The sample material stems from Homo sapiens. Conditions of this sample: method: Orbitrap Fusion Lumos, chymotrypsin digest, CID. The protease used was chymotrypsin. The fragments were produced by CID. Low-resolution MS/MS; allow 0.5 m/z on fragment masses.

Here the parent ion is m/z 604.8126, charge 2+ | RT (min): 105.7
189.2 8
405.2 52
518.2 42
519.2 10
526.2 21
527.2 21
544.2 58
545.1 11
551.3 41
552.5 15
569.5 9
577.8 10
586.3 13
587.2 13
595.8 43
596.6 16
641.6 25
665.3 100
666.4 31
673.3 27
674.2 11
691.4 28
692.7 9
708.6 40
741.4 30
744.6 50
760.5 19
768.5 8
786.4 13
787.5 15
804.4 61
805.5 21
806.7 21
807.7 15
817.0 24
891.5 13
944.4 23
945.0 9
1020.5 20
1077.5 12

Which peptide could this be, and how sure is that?
TTGNGLFLSEGL (very strong)

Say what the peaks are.
189.2: y2 | 405.2: y4 | 518.2: y5 | 519.2: y5 isotope | 526.2: b6-H2O | 527.2: b6-NH3 | 544.2: b6 | 545.1: b6 isotope | 595.8: precursor-H2O^2 | 665.3: y6 | 666.4: y6 isotope | 673.3: b7-H2O | 674.2: b7-H2O isotope | 691.4: b7 | 760.5: y7-H2O | 786.4: b8-H2O | 804.4: b8 | 805.5: b8 isotope | 891.5: b9 | 1020.5: b10 | 1077.5: b11